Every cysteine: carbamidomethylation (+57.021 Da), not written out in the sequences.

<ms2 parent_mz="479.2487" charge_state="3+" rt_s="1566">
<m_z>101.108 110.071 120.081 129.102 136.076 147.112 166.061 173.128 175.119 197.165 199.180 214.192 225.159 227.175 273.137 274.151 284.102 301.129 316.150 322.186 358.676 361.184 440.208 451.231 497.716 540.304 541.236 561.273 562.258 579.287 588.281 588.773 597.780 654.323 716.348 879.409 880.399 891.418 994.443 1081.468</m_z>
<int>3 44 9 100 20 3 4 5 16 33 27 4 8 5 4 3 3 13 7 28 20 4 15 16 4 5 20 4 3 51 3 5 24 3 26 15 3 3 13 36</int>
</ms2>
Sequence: KIISDYHQQ(+0.98)FR 98%
Modified residues: deamidation on Q9
Precursor error: -0.9 ppm
Intensity explained: 72%
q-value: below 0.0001
Organism: Homo sapiens
Order not fixed by the main ion series: none
Identified fragments: 101.108: a1; 110.071: imm. H; 120.081: imm. F; 136.076: imm. Y; 175.119: y1; 199.180: internal-II-CO; 214.192: a2; 225.159: b2-NH3; 227.175: internal-II; 301.129: internal-YH; 316.150: internal-ISD; 322.186: y2; 358.676: y5^2; 440.208: y6^2; 451.231: y3; 497.716: y7^2; 540.304: b5-NH3; 541.236: y8^2; 561.273: y4-H2O; 562.258: y4-NH3; 579.287: y4; 588.773: y9-H2O^2; 597.780: y9^2; 654.323: y10^2; 716.348: y5; 879.409: y6; 994.443: y7; 1081.468: y8

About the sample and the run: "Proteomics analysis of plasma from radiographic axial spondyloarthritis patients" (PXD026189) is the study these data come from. Biological source: Homo sapiens. Conditions of this sample: material: depleted plasma; treatment: adalimumab; clinical group: axial spondyloarthritis, responder. The protease used was trypsin. Instrument = Q Exactive HF.